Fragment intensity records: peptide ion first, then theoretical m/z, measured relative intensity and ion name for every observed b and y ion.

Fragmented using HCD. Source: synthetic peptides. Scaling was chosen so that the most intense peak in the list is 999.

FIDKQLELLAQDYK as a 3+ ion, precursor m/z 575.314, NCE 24
147.113,84 [y1]
261.160,183 [b2]
277.134,12 [y4²⁺]
310.176,175 [y2]
312.653,42 [y5²⁺]
369.195,103 [y6²⁺]
373.216,29 [b6²⁺]
376.187,15 [b3]
425.203,77 [y3]
425.737,85 [y7²⁺]
437.737,186 [b7²⁺]
490.258,14 [y8²⁺]
494.279,187 [b8²⁺]
504.282,37 [b4]
550.821,36 [b9²⁺]
553.262,199 [y4]
624.299,999 [y5]
632.340,172 [b5]
674.877,35 [y11²⁺]
732.391,556 [y12²⁺]
737.383,595 [y6]
745.424,135 [b6]
788.933,81 [y13²⁺]
850.467,319 [y7]
874.467,432 [b7]
979.509,71 [y8]
987.551,330 [b8]
1092.594,31 [y9]
1100.635,14 [b9]
1220.652,23 [y10]

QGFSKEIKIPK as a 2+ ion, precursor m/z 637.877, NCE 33
147.113,181 [y1]
186.087,144 [b2]
244.166,999 [y2]
333.156,51 [b3]
357.250,54 [y3]
364.239,21 [y6²⁺]
420.188,11 [b4]
471.803,9 [y8²⁺]
485.345,20 [y4]
516.298,10 [b9²⁺]
548.283,9 [b5]
573.848,28 [y10²⁺]
598.429,20 [y5]
677.325,11 [b6]
727.471,33 [y6]
790.409,47 [b7]
855.566,19 [y7]
942.598,22 [y8]
1031.588,63 [b9]
1089.667,10 [y9]

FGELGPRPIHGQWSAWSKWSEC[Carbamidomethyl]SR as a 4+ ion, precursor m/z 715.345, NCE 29
175.119,110 [y1]
205.097,307 [b2]
262.151,63 [y2]
334.140,401 [b3]
412.671,48 [y6²⁺]
422.182,125 [y3]
447.224,51 [b4]
476.719,106 [y7²⁺]
520.235,117 [y8²⁺]
551.224,158 [y4]
552.801,115 [b10²⁺]
581.312,89 [b11²⁺]
613.275,79 [y9²⁺]
631.281,120 [y15³⁺]
636.316,62 [b17³⁺]
638.256,746 [y5]
645.341,169 [b12²⁺]
648.793,56 [y10²⁺]
692.309,190 [y11²⁺]
738.381,119 [b13²⁺]
741.041,55 [b19³⁺]
753.361,46 [y18³⁺]
757.399,44 [b7]
781.897,123 [b14²⁺]
785.349,174 [y12²⁺]
785.711,166 [y19³⁺]
804.719,491 [y20³⁺]
817.415,260 [b15²⁺]
824.336,999 [y6]
842.413,315 [y21³⁺]
877.889,285 [y14²⁺]
885.428,235 [y22³⁺]
904.435,409 [y23³⁺]
910.455,216 [b16²⁺]
952.431,150 [y7]
953.971,210 [b17²⁺]
967.536,198 [b9]
1018.018,109 [b18²⁺]
1039.463,189 [y8]
1104.595,89 [b10]
1225.542,74 [y9]
1383.611,45 [y11]

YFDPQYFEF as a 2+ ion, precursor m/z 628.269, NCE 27
166.086,999 [y1]
295.129,113 [y2]
311.139,144 [b2]
426.166,126 [b3]
651.277,232 [b5]
814.341,537 [b6]
961.409,240 [b7]
1090.452,150 [b8]

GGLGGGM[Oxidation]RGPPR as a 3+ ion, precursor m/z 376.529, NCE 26
115.050,18 [b2]
175.119,11 [y1]
228.134,19 [b3]
272.172,3 [y2]
285.156,5 [b4]
291.677,4 [y5²⁺]
342.177,1 [b5]
365.195,2 [y6²⁺]
369.224,10 [y3]
393.706,12 [y7²⁺]
422.216,131 [y8²⁺]
426.246,21 [y4]
450.727,999 [y9²⁺]
507.269,69 [y10²⁺]
535.780,4 [y11²⁺]

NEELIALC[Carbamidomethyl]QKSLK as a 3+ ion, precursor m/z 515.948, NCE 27
147.113,282 [y1]
244.093,328 [b2]
260.197,80 [y2]
373.135,117 [b3]
382.210,61 [y6²⁺]
438.752,209 [y7²⁺]
474.271,781 [y8²⁺]
530.813,726 [y9²⁺]
587.355,670 [y10²⁺]
599.304,116 [b5]
600.308,95 [b10²⁺]
651.876,999 [y11²⁺]
700.366,53 [b12²⁺]
716.397,205 [y12²⁺]
763.413,166 [y6]
876.497,82 [y7]
947.534,227 [y8]

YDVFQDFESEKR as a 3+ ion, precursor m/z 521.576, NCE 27
152.111,9 [y2²⁺]
175.119,53 [y1]
260.148,28 [y4²⁺]
279.098,634 [b2]
303.214,105 [y2]
324.669,10 [y5²⁺]
378.166,108 [b3]
398.203,80 [y6²⁺]
432.257,19 [y3]
455.717,92 [y7²⁺]
519.289,124 [y4]
519.746,341 [y8²⁺]
525.234,17 [b4]
593.280,999 [y9²⁺]
642.815,761 [y10²⁺]
648.331,99 [y5]
653.293,5 [b5]
700.328,524 [y11²⁺]
768.320,15 [b6]
795.400,84 [y6]
910.427,162 [y7]
915.388,2 [b7]
1038.485,74 [y8]
1185.553,22 [y9]

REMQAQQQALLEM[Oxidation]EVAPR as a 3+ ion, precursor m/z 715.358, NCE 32
175.119,989 [y1]
272.172,863 [y2]
343.209,555 [y3]
372.677,175 [b6²⁺]
417.191,139 [b3]
436.706,277 [b7²⁺]
442.277,242 [y4]
500.735,421 [b8²⁺]
536.254,700 [b9²⁺]
545.250,455 [b4]
571.320,210 [y5]
592.796,172 [b10²⁺]
616.287,546 [b5]
718.355,278 [y6]
744.346,675 [b6]
847.398,659 [y7]
872.404,426 [b7]
960.482,999 [y8]
1000.463,186 [b8]
1071.500,500 [b9]
1073.566,443 [y9]
1144.603,149 [y10]
1184.584,494 [b10]

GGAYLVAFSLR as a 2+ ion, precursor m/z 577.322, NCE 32
115.050,14 [b2]
175.119,90 [y1]
186.087,161 [b3]
288.203,39 [y2]
346.708,4 [y6²⁺]
349.151,200 [b4]
375.235,113 [y3]
403.250,3 [y7²⁺]
462.235,134 [b5]
484.782,3 [y8²⁺]
522.303,276 [y4]
561.303,29 [b6]
593.341,805 [y5]
632.340,10 [b7]
692.409,999 [y6]
779.409,1 [b8]
805.493,512 [y7]
968.556,89 [y8]
1039.594,6 [y9]